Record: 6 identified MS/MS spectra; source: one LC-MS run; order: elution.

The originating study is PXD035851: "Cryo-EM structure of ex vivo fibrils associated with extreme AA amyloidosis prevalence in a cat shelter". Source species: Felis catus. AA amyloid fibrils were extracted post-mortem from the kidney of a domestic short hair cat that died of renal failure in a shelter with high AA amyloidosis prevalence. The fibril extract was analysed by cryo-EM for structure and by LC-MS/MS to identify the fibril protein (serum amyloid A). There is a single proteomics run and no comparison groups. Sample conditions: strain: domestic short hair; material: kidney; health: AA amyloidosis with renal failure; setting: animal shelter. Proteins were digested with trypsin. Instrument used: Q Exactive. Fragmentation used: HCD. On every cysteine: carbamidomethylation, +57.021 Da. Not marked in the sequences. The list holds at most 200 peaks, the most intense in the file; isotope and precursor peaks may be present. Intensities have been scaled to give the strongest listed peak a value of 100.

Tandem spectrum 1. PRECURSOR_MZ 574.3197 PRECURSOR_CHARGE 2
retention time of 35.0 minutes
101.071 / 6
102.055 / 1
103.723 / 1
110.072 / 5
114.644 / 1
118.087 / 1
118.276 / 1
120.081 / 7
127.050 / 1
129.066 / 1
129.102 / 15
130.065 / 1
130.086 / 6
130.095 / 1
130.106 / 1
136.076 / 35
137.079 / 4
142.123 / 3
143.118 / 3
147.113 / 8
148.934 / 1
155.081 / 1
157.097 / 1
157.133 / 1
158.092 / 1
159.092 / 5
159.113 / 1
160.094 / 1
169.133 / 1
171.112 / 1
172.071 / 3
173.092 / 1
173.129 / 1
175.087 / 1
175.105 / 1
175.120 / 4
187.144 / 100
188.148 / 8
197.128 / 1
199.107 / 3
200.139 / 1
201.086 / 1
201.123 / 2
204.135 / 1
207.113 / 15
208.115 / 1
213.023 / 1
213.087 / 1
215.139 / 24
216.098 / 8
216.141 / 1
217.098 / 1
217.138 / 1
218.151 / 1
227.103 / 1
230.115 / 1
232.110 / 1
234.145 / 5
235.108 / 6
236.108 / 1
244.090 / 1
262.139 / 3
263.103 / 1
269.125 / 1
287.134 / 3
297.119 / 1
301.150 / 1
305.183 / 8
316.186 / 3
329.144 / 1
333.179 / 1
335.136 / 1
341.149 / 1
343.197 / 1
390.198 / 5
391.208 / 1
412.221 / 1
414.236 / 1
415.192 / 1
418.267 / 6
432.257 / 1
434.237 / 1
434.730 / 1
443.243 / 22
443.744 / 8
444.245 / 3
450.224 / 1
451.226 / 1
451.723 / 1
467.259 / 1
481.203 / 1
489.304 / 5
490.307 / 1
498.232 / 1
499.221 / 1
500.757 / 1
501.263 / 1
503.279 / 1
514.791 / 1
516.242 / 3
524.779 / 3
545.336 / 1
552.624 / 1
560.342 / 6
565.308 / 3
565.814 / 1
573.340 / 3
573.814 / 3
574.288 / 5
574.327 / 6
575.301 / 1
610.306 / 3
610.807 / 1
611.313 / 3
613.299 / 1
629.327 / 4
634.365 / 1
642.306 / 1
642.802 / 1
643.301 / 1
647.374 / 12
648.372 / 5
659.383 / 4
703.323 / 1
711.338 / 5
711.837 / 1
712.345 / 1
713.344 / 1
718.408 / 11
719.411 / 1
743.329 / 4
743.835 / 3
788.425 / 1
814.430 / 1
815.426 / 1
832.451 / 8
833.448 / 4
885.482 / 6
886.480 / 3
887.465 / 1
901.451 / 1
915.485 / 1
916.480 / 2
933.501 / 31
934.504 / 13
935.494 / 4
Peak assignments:
y1 +K 147.113
y2 +S 234.145
y3 +A 305.183
y4 +I 418.267
y5 +A 489.304
y6 +A 560.342
y7 +S 647.374
y8 +A 718.408
y9 +N 832.451
y10 +T 933.501
y10(2+) 467.259
b2 +TI 215.139
b3 +T 316.186
b5 +NA 501.263
y1-H2O 129.102
y1-NH3 130.086
y9-NH3 815.426
y10-H2O 915.485
y10-NH3 916.480
y11-H2O(2+) 514.791
b2-H2O 197.128
b4-H2O 412.221
b7-NH3 642.306
a2 187.144
int(TN) 216.098
int(ASA) 230.115
int(TNA-H2O) 269.125
int(TNA) 287.134
int(ASAA) 301.150
int(SAAI) 343.197
a2 iso1 188.148
b2 iso1 216.141
y5 iso1 490.307
y7 iso1 648.372
y8 iso1 719.411
y9 iso1 833.448
y10 iso1 934.504
Assignment: TITNASAAIASK
P(correct): 99%
Lower-ranked matches: -
Formula: C48H86N14O18 | Backbone bonds with an ion: 10 of 11

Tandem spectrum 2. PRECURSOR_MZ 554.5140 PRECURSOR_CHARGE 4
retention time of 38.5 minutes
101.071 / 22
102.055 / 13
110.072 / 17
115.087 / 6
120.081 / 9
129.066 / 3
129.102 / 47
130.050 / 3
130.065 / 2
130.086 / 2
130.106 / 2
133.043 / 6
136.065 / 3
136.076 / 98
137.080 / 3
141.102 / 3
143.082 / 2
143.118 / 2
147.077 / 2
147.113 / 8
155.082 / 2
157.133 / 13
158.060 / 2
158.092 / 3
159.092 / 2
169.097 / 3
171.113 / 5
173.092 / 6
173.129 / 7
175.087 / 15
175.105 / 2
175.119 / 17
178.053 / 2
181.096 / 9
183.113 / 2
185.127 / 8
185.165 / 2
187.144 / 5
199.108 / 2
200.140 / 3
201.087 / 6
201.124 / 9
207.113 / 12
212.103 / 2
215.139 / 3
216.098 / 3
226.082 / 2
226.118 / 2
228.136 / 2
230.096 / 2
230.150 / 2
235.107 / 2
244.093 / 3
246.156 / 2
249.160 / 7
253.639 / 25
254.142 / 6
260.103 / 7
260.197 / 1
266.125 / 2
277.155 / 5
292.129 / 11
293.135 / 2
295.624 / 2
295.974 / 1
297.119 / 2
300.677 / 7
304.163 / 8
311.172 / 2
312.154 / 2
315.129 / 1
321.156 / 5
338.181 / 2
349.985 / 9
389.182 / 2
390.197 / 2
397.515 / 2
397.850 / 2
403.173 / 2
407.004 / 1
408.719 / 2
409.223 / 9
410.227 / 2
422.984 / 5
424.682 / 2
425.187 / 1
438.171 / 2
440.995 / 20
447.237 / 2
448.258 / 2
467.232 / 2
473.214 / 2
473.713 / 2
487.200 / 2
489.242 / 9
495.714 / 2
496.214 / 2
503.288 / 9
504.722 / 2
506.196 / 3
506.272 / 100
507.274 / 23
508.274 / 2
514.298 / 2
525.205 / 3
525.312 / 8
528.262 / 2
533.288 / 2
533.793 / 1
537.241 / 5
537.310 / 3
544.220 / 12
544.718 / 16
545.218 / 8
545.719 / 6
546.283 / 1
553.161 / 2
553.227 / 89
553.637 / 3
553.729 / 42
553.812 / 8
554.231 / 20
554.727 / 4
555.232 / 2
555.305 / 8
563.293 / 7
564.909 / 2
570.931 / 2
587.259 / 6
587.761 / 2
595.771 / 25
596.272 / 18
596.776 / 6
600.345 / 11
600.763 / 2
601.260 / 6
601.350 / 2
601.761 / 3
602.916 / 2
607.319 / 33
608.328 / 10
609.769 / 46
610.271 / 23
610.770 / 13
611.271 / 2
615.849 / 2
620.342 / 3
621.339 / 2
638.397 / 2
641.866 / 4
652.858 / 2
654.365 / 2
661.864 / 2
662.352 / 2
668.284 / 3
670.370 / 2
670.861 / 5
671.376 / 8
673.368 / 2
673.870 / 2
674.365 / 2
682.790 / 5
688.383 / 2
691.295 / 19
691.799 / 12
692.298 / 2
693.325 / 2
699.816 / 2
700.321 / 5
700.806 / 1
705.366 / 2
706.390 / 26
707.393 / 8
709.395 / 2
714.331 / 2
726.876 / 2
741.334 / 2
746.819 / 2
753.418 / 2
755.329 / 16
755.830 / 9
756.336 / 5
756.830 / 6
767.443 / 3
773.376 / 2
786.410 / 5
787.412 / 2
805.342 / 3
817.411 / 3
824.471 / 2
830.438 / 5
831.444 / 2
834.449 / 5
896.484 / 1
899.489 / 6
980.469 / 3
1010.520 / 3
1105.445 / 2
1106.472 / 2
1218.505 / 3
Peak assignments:
y1 +R 175.119
y2 +Y 338.181
y3 +A 409.223
y4 +P 506.272
y4(2+) 253.639
y5 +T 607.319
y5(2+) 304.163
y6 +V 706.390
y7 +Q 834.449
b6 668.284
b7 +H 805.342
b7(2+) 403.173
b9(2+) +AN 495.714
b10 +D 1105.445
b11(2+) +I 609.769
b12(2+) +Y 691.295
b13(2+) +Q 755.329
y1-NH3 158.092
y2-NH3 321.156
y4-NH3 489.242
y6-H2O 688.383
y7-NH3 817.411
y7-H2O(2+) 408.719
b9-NH3(2+) 487.200
b10-H2O(2+) 544.220
b10-NH3(2+) 544.718
b11-H2O(2+) 600.763
b11-NH3(2+) 601.260
b12-NH3(2+) 682.790
b13-NH3(2+) 746.819
a1 133.043
a2 230.096
int(PA-CO) 141.102
int(PA) 169.097
int(TP-CO) 171.113
int(VT-CO) 173.129
int(TP-H2O) 181.096
int(VT-H2O) 183.113
int(TP) 199.108
int(QV-CO) 200.140
int(VT) 201.124
int(AY-CO) 207.113
int(QV) 228.136
int(AY) 235.107
int(IY-CO) 249.160
int(IY) 277.155
int(YQ) 292.129
int(HAND) 438.171
Q immonium 101.071
H immonium 110.072
Y immonium 136.076
Y immonium iso1 137.080
y4(2+) iso1 254.142
int(YQ) iso1 293.135
y3 iso1 410.227
b9(2+) iso1 496.214
y4 iso1 507.274
y4 iso2 508.274
b10-NH3(2+) iso1 545.218
b10-NH3(2+) iso2 545.719
b11-NH3(2+) iso1 601.761
y5 iso1 608.328
b11(2+) iso1 610.271
b11(2+) iso2 610.770
b11(2+) iso3 611.271
b12(2+) iso1 691.799
b12(2+) iso2 692.298
y6 iso1 707.393
b13(2+) iso1 755.830
b13(2+) iso2 756.336
Assignment: CPSSHVHANDIYQVTPAYR
P(correct): 99%
Lower-ranked matches: -
Formula: C96H143N29O30S | Backbone bonds with an ion: 12 of 18

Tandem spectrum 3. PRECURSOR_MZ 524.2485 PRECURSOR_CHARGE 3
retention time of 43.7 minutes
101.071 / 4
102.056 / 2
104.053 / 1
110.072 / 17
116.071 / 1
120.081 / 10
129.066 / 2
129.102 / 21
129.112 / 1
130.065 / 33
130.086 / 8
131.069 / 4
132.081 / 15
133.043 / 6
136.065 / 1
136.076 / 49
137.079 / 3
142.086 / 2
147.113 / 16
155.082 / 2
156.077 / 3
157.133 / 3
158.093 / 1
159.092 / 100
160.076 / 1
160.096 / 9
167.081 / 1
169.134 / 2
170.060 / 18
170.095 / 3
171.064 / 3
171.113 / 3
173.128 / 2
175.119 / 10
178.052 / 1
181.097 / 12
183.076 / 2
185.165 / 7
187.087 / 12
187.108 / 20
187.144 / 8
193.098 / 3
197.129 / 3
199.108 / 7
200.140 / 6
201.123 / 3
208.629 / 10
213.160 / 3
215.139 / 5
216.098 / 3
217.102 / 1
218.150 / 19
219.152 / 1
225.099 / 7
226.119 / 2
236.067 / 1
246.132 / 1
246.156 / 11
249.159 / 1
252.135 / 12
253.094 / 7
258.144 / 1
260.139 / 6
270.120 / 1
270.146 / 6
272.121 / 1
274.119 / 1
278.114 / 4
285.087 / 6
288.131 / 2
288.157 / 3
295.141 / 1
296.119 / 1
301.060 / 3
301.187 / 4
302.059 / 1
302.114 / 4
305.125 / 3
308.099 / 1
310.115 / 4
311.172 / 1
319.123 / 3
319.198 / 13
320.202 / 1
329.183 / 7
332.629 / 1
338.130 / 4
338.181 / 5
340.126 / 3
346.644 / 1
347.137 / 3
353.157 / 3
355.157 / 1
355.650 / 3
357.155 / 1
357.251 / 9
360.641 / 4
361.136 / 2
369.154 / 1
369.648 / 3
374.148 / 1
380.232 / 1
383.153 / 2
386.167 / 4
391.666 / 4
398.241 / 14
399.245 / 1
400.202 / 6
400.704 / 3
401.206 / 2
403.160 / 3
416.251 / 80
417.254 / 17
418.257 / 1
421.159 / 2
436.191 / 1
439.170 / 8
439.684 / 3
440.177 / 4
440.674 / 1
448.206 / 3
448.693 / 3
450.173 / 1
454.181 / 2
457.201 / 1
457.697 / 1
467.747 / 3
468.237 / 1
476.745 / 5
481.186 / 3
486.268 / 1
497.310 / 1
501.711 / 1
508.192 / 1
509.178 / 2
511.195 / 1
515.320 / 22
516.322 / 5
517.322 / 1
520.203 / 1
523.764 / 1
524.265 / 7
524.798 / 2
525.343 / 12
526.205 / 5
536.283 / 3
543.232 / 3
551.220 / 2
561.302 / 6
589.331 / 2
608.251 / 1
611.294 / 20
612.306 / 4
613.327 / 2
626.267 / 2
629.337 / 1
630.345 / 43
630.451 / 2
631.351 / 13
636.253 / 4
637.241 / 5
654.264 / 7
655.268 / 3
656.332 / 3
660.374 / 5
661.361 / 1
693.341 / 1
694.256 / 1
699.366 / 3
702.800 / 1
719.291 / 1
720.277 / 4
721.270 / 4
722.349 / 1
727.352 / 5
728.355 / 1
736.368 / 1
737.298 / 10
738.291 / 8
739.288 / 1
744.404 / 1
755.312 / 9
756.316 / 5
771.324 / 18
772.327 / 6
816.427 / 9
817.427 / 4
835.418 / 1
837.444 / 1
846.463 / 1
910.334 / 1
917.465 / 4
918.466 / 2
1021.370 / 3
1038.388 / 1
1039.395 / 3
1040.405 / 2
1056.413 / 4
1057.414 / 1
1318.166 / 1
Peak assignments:
y1 +K 147.113
y2 +A 218.150
y3 +T 319.198
y4 +P 416.251
y4(2+) 208.629
y5 +V 515.320
y6 +D 630.345
y7 +W 816.427
b2 +WD 302.114
b3 +H 439.170
b4 +S 526.205
b5 +Q 654.264
b6 +T 755.312
b8 +WD 1056.413
y1-H2O 129.102
y1-NH3 130.086
y2-H2O 200.140
y2-NH3 201.123
y3-H2O 301.187
y4-H2O 398.241
y5-H2O 497.310
y5-H2O(2+) 249.159
y7-NH3(2+) 400.202
b3-H2O 421.159
b4-H2O 508.192
b5-H2O 636.253
b5-NH3 637.241
b5-NH3(2+) 319.123
b6-H2O 737.298
b6-NH3 738.291
b6-H2O(2+) 369.154
b6-NH3(2+) 369.648
b8-NH3 1039.395
b8-NH3(2+) 520.203
a2 274.119
a5 626.267
int(VP-CO) 169.134
int(PT-CO) 171.113
int(PT-H2O) 181.097
int(VP) 197.129
int(PT) 199.108
int(SQ) 216.098
int(HS) 225.099
int(PTA-H2O) 252.135
int(DH) 253.094
int(PTA) 270.146
int(DHS) 340.126
int(HSQ) 353.157
int(TWD) 403.160
Q immonium 101.071
H immonium 110.072
W immonium 159.092
W immonium iso1 160.096
int(SQ) iso1 217.102
y2 iso1 219.152
y3 iso1 320.202
y4-H2O iso1 399.245
y7-NH3(2+) iso1 400.704
y7-NH3(2+) iso2 401.206
y4 iso1 417.254
y4 iso2 418.257
b3 iso1 440.177
y5 iso1 516.322
y5 iso2 517.322
y6 iso1 631.351
b5 iso1 655.268
b6-NH3 iso1 739.288
b6 iso1 756.316
y7 iso1 817.427
b8-NH3 iso1 1040.405
b8 iso1 1057.414
Assignment: WDHSQTWDVPTAK
P(correct): 99%
Lower-ranked matches: -
Formula: C71H99N19O22 | Backbone bonds with an ion: 11 of 12
Another precursor seems to contribute: GGYCSWYR/2 at m/z 524.72, with y1 175.119, b3 278.114, y2 338.181, y3 524.265, y4 611.294, y5 771.324

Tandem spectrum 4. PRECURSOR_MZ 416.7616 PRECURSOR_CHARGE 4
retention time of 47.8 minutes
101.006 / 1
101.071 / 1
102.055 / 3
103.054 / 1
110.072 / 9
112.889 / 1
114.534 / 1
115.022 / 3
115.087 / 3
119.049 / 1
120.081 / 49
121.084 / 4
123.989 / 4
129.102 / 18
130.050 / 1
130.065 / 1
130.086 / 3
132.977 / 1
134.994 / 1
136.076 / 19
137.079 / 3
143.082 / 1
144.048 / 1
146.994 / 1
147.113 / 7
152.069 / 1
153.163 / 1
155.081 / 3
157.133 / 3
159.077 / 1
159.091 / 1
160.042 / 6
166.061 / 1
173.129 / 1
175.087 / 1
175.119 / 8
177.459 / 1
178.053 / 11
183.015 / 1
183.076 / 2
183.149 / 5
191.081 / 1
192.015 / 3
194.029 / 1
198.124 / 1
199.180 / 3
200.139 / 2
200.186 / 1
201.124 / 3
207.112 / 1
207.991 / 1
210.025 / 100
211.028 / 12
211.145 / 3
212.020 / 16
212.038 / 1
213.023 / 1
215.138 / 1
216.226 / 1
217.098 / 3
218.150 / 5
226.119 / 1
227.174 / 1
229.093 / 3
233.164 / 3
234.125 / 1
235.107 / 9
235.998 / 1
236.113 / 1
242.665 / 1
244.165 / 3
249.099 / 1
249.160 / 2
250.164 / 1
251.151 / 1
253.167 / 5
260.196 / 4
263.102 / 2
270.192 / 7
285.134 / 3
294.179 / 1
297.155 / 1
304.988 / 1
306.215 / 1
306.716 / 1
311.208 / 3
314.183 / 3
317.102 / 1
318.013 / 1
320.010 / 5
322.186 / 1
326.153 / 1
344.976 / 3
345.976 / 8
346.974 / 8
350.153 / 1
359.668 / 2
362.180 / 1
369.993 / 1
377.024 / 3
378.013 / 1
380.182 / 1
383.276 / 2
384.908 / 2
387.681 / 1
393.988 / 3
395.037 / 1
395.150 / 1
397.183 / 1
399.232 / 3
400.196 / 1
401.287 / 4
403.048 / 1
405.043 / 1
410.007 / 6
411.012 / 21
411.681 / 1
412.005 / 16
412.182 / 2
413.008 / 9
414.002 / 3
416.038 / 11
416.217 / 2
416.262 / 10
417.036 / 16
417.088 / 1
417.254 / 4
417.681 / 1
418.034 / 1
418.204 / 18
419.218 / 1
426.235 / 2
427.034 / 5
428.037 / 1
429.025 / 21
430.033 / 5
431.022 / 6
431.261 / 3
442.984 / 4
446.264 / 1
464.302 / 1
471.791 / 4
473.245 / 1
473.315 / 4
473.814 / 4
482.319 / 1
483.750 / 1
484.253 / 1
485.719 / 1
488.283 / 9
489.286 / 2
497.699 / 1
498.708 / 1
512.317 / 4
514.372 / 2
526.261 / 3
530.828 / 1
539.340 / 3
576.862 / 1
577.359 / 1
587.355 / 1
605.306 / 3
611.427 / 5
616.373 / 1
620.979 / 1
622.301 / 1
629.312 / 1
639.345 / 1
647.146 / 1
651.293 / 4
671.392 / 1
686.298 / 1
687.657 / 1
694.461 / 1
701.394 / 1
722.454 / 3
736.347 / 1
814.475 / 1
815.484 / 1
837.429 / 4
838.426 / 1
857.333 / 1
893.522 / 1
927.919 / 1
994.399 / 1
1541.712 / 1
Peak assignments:
y1 +K 147.113
y2 +I 260.196
y4 +GN 431.261
y5 +G 488.283
y6 +V 587.355
y6(2+) 294.179
y7 +N 701.394
y8 +L 814.475
y9(2+) +K 471.791
y11(2+) +PL 576.862
y11(3+) 384.908
b2 +LR 270.192
b3 +L 383.276
b4 +E 512.317
b6 +PL 722.454
b8(2+) +KL 482.319
b9(2+) +N 539.340
y1-H2O 129.102
y1-NH3 130.086
y8-NH3(2+) 399.232
b2-NH3 253.167
b8-H2O(2+) 473.315
b9-NH3(2+) 530.828
a6 694.461
E immonium 102.055
b8-H2O(2+) iso1 473.814
y5 iso1 489.286
y11(2+) iso1 577.359
y8 iso1 815.484
Assignment: LRLEPLKLNVGGNIK
P(correct): 90%
Lower-ranked matches: -
Formula: C75H134N22O20 | Backbone bonds with an ion: 11 of 14

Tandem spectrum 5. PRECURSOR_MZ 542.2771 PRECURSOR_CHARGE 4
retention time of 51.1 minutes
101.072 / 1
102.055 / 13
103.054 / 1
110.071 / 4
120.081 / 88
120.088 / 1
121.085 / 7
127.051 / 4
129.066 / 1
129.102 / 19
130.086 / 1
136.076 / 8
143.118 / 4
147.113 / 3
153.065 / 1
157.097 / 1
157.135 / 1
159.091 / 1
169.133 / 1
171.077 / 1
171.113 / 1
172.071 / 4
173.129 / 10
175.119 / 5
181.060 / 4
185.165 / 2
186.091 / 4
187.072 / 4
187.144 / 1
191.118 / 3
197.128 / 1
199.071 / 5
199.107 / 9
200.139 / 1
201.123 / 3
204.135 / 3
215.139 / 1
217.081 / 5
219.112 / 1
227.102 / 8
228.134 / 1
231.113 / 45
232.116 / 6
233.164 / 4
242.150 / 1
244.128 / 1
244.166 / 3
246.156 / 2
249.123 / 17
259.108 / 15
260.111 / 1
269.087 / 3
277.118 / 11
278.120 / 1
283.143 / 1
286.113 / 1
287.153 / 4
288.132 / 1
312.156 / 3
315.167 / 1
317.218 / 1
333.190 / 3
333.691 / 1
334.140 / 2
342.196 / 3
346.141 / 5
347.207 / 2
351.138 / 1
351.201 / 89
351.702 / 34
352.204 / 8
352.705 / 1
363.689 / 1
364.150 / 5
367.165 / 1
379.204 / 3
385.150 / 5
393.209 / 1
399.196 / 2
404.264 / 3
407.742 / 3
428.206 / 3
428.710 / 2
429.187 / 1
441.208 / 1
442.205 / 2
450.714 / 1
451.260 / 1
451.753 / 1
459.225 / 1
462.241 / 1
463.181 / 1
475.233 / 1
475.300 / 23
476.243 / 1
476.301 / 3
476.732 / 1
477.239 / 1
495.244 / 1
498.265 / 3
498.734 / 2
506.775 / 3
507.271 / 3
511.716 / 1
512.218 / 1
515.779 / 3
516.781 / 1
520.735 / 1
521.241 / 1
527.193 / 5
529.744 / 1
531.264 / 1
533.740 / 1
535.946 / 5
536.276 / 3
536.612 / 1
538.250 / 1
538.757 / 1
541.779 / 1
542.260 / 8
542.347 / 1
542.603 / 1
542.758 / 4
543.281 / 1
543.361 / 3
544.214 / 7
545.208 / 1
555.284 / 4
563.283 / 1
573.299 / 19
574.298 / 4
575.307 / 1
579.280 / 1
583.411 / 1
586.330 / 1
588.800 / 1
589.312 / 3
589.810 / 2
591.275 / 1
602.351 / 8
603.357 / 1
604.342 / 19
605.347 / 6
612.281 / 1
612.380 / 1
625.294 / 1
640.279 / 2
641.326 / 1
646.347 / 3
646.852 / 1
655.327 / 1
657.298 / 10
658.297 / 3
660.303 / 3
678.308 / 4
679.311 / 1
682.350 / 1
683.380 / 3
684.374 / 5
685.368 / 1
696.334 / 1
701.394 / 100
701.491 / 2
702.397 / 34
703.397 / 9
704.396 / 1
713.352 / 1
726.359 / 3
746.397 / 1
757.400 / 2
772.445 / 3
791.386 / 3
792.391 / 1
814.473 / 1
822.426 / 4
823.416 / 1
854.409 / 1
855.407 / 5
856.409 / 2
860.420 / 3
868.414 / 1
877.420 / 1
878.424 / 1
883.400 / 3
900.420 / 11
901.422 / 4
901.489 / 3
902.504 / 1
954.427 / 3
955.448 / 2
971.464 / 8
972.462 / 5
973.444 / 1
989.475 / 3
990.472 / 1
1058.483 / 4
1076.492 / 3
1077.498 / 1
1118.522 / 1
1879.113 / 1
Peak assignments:
y1 +K 147.113
y3 +TR 404.264
y4 +A 475.300
y5 +E 604.342
y6 +P 701.394
y6(2+) 351.201
y7 +I 814.473
y7(2+) 407.742
y8(2+) +S 451.260
y9(2+) +E 515.779
y10(2+) +F 589.312
y10(3+) 393.209
y12(2+) +DA 682.350
y13(2+) +K 746.397
b2 +EF 277.118
b3 +G 334.140
b9 989.475
b9(2+) 495.244
y1-H2O 129.102
y1-NH3 130.086
y5-H2O 586.330
y6-H2O 683.380
y6-NH3 684.374
y6-H2O(2+) 342.196
y9-H2O(2+) 506.775
b2-H2O 259.108
b5-H2O 544.214
b6-H2O 657.298
b8-H2O 900.420
b8-H2O(2+) 450.714
b9-H2O 971.464
b10-H2O 1118.522
a1 102.055
a2 249.123
int(GN) 172.071
int(SI-CO) 173.129
int(DA) 187.072
int(AF-CO) 191.118
int(ES-H2O) 199.071
int(PE-CO) 199.107
int(NL-CO) 200.139
int(SI) 201.123
int(ES) 217.081
int(AF) 219.112
int(PE) 227.102
int(NL) 228.134
int(KD) 244.128
int(GNN) 286.113
int(KDA) 315.167
int(FES-H2O) 346.141
int(FES) 364.150
int(GNNL) 399.196
int(DAFE) 463.181
F immonium 120.081
F immonium iso1 121.085
b2-H2O iso1 260.111
b2 iso1 278.120
y6(2+) iso1 351.702
y6(2+) iso2 352.204
y6(2+) iso3 352.705
y4 iso1 476.301
y10(2+) iso1 589.810
y5 iso1 605.347
b6-H2O iso1 658.297
y6 iso1 702.397
y6 iso2 703.397
y6 iso3 704.396
b8-H2O iso1 901.422
b9-H2O iso1 972.462
b9 iso1 990.472
Assignment: EFGNNLKDAFESIPEATRK
P(correct): 99%
Lower-ranked matches: -
Formula: C95H148N26O32 | Backbone bonds with an ion: 13 of 18

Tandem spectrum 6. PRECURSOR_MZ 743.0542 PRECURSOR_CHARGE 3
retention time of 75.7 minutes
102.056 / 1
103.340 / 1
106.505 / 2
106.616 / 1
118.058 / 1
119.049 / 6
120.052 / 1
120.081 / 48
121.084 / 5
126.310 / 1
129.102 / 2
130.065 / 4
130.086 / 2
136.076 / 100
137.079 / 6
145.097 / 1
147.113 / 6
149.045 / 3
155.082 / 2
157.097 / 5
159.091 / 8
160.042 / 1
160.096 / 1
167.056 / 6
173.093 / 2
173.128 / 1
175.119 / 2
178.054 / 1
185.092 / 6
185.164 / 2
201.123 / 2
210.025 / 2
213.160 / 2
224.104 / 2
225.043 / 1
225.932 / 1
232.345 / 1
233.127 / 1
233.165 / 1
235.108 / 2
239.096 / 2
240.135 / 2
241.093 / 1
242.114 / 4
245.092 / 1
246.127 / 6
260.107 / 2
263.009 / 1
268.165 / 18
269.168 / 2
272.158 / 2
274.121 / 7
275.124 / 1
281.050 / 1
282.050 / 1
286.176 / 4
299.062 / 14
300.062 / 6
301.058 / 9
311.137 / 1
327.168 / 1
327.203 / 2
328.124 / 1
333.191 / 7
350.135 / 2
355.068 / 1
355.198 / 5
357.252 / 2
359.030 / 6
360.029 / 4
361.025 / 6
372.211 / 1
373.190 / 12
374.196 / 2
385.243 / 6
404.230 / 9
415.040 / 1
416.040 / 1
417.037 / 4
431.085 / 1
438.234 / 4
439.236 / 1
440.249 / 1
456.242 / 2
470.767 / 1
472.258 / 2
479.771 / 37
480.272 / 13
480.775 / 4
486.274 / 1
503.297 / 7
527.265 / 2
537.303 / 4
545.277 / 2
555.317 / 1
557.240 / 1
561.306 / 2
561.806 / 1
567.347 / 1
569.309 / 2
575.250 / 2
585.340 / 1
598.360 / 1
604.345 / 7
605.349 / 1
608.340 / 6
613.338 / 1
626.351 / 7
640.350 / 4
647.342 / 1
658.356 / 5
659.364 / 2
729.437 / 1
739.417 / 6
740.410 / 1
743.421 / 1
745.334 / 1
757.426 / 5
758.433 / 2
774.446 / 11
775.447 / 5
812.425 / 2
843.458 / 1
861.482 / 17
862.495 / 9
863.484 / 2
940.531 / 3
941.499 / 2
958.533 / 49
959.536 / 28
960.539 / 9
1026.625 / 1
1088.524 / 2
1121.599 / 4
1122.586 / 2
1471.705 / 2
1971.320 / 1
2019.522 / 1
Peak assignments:
y1 +K 147.113
y2 +W 333.191
y3 +A 404.230
y4 +V 503.297
y5 +T 604.345
y7 +GL 774.446
y8 +S 861.482
y9 +P 958.533
y9(2+) 479.771
y10 +Y 1121.599
y10(2+) 561.306
b2 +AT 173.093
b3 +L 286.176
b4 +V 385.243
b5 +C 545.277
b6 +L 658.356
b7 +V 757.426
y1-H2O 129.102
y1-NH3 130.086
y4-NH3 486.274
y9-H2O 940.531
y9-NH3 941.499
y9-H2O(2+) 470.767
b2-H2O 155.082
b3-H2O 268.165
b5-H2O 527.265
b6-H2O 640.350
b7-H2O 739.417
a2 145.097
a4 357.252
a7 729.437
int(PS-CO) 157.097
int(TV-CO) 173.128
int(PS) 185.092
int(LV-CO) 185.164
int(TV) 201.123
int(LV) 213.160
int(PSG-H2O) 224.104
int(PSG) 242.114
int(CL-CO) 246.127
int(VC) 260.107
int(CL) 274.121
int(FY) 311.137
int(SDF) 350.135
int(PSGL) 355.198
int(LVC) 373.190
int(PSGLT) 456.242
int(VCLV) 472.258
int(PSGLTV) 555.317
F immonium 120.081
Y immonium 136.076
W immonium 159.091
F immonium iso1 121.084
Y immonium iso1 137.079
W immonium iso1 160.096
b3-H2O iso1 269.168
int(CL) iso1 275.124
int(LVC) iso1 374.196
y9(2+) iso1 480.272
y9(2+) iso2 480.775
y10(2+) iso1 561.806
y5 iso1 605.349
b6 iso1 659.364
b7 iso1 758.433
y7 iso1 775.447
y9 iso1 959.536
y9 iso2 960.539
Assignment: ATLVCLVSDFYPSGLTVAWK
P(correct): 99%
Lower-ranked matches: -
Formula: C104H159N23O29S | Backbone bonds with an ion: 15 of 19